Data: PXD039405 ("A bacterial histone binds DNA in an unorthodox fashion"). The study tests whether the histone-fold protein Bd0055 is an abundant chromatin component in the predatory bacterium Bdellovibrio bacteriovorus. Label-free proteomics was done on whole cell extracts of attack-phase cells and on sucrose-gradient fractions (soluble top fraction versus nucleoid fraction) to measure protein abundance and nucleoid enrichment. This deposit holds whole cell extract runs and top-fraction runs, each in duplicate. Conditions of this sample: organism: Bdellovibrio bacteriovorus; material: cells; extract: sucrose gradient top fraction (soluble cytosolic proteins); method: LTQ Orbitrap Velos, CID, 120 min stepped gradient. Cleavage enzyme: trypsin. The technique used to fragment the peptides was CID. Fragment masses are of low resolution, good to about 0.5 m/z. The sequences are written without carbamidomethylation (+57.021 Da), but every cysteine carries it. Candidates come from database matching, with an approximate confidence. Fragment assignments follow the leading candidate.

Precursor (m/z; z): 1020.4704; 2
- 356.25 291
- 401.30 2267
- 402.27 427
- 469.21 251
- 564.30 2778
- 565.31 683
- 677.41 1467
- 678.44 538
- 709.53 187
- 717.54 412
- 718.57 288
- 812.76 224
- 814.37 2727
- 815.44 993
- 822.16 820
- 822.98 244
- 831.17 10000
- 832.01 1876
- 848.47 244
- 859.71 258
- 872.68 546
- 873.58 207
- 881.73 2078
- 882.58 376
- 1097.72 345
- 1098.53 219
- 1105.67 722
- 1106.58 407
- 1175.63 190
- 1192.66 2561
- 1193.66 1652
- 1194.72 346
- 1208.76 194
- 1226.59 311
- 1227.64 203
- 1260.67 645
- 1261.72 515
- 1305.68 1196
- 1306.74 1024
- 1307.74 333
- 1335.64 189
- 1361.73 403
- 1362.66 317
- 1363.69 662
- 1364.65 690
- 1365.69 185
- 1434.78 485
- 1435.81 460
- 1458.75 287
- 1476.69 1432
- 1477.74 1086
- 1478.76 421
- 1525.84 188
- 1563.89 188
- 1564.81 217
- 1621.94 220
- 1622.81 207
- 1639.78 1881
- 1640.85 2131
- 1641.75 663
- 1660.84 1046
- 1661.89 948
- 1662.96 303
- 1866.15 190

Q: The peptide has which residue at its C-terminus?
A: Arginine, i.e. R.

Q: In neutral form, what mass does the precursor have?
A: 2038.926 Da, from (m/z − 1.00728) × 2.

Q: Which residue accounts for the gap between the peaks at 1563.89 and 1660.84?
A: The observed gap, 96.95, agrees with the residue mass of proline (P), 97.05.

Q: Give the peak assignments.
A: y(3) +PER (401.30), y(4) +Y (564.30), y(5) +L (677.41), y(6) +H (814.37), y(8) +QY (1105.67), y(9) +S (1192.66), y(10) +L (1305.68), y(11) +E (1434.78), y(12) +E (1563.89), y(13) +P (1660.84), y(13) 2+ (831.17), y(14) 2+ +T (881.73), b(7) (848.47), b(10) +SQY (1226.59), b(11) +H (1363.69), b(12) +L (1476.69), b(13) +Y (1639.78), y(9)-NH3 (1175.63), y(13)-H2O 2+ (822.16), b(12)-H2O (1458.75), a(11) (1335.64), y(3) M+1 (402.27), y(4) M+1 (565.31), y(5) M+1 (678.44), y(6) M+1 (815.44), y(8) M+1 (1106.58), y(9) M+1 (1193.66), b(10) M+1 (1227.64), y(10) M+1 (1306.74), b(11) M+1 (1364.65), y(11) M+1 (1435.81), b(12) M+1 (1477.74), y(12) M+1 (1564.81), b(13) M+1 (1640.85), y(13) M+1 (1661.89)

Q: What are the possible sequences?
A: DYTPEELSQYHLYPER (99%)

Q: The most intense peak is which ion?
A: Ion: y(13) 2+. m/z: 831.17. Corresponds to the last 13 residues (PEELSQYHLYPER), charge 2+.